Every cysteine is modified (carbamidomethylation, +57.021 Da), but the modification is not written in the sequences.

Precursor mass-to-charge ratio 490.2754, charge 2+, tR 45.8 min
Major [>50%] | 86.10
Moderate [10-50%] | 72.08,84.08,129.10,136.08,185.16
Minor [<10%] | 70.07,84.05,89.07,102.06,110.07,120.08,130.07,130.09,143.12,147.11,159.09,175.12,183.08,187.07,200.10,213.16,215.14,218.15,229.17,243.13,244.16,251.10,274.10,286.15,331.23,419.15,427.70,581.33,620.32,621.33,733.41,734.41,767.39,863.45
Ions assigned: 72.08 -> imm(V), 84.05 -> imm(E-18), 84.08 -> imm(K-17), 86.10 -> imm(L/I), 102.06 -> imm(E), 129.10 -> y1-18, 130.09 -> y1-17, 136.08 -> imm(Y), 147.11 -> y1, 185.16 -> a2, 187.07 -> int. GE, 213.16 -> b2, 218.15 -> y2, 251.10 -> int. SY, 274.10 -> int. GES, 331.23 -> y3, 581.33 -> y5, 767.39 -> y7
Best match: LVGESYLAK
Probability: 99%
Runners-up: none found
Mods: none; Chemical formula: C45H74N10O14; Theoretical neutral mass: 978.5386 Da; Precursor error: -2.4 ppm; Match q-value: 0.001; Neutral mass: 978.536 Da; Stretches of unproven order: L1-V2, G3-E4, S5-Y6

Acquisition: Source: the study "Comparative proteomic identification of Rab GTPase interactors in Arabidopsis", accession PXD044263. The material is from Arabidopsis thaliana. Conditions of this sample: strain: Col-0; material: roots; treatment: naphthyl acetic acid; dose: 5 µM; time: 3 days after treatment (17 days growth); medium: 0.3x Murashige and Skoog, 1% sucrose, liquid; extract: anti-GFP co-immunoprecipitation of crosslinked microsomes. Digestion enzyme: trypsin. MS instrument: Q Exactive.